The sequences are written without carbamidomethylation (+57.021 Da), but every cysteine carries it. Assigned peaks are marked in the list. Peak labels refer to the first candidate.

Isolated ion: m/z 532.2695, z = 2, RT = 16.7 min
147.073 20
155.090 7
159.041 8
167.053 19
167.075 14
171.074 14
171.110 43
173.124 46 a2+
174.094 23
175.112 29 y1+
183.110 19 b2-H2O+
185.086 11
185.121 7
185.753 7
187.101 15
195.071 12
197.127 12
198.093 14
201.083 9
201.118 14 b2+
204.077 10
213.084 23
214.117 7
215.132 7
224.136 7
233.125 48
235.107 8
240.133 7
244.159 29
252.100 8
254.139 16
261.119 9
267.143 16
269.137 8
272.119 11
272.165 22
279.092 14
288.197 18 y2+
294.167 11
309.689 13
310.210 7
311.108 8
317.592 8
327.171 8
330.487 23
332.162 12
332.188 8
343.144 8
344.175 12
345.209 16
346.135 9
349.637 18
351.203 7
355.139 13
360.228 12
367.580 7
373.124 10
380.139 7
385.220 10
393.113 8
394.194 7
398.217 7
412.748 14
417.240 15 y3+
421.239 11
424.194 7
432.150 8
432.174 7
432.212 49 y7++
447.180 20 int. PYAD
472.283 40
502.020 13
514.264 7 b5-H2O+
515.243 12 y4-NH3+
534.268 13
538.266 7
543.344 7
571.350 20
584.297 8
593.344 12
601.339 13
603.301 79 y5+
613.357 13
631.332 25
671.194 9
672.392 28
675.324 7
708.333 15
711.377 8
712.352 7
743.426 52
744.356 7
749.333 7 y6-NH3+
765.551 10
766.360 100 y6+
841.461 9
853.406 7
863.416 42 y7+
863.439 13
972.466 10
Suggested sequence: LSPYADELR
ID confidence: almost certain, 99%
Lower-ranked matches: -
Modified residues: none
Monoisotopic mass: 1062.5346 Da
Precursor error: -9.5 ppm
Matched intensity: 29%

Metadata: Sample source (organism): Gallus gallus. Recorded for this sample: strain: Hy-line Brown; material: serum; heat stress: chronic cyclic 27-35 °C; method: nanoLC-MS/MS Q-TOF positive mode. The peptides come from proteins digested with trypsin.